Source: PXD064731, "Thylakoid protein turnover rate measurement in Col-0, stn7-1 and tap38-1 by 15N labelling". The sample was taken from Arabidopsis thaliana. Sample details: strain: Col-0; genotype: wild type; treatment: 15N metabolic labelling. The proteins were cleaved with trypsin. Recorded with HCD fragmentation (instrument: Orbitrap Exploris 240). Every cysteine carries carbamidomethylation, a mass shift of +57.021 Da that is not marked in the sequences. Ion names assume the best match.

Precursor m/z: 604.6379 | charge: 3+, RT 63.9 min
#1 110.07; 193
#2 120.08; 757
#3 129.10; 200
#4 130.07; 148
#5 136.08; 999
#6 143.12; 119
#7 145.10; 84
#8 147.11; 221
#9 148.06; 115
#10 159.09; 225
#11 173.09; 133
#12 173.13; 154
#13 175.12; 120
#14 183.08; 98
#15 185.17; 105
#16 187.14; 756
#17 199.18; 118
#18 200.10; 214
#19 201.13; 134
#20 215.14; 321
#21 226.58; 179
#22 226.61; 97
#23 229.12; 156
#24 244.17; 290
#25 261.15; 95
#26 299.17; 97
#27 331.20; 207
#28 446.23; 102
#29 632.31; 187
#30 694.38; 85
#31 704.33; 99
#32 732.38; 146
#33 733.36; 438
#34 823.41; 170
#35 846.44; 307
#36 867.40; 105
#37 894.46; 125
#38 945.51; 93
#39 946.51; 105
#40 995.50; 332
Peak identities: 147.11 y1 | 244.17 y2 | 331.20 y3 | 446.23 y4 | 632.31 y5 | 733.36 y6 | 846.44 y7 | 945.51 y8 | 200.10 b2 | 299.17 b3 | 704.33 b6 | 867.40 b7 | 129.10 y1-H2O | 183.08 b2-NH3 | 187.14 internal IT-CO | 201.13 internal VE-CO | 215.14 internal IT | 229.12 internal VE | 120.08 imm(F) | 136.08 imm(Y) | 159.09 imm(W) | 946.51 y8 isotope
ID: AQVEEFYVITWN[+0.9840]SPK
Reliability: confident
Formula: C85H122N18O26
Monoisotopic mass: 1810.8778 Da
Matched intensity: 71%
Bond coverage: 11 of 14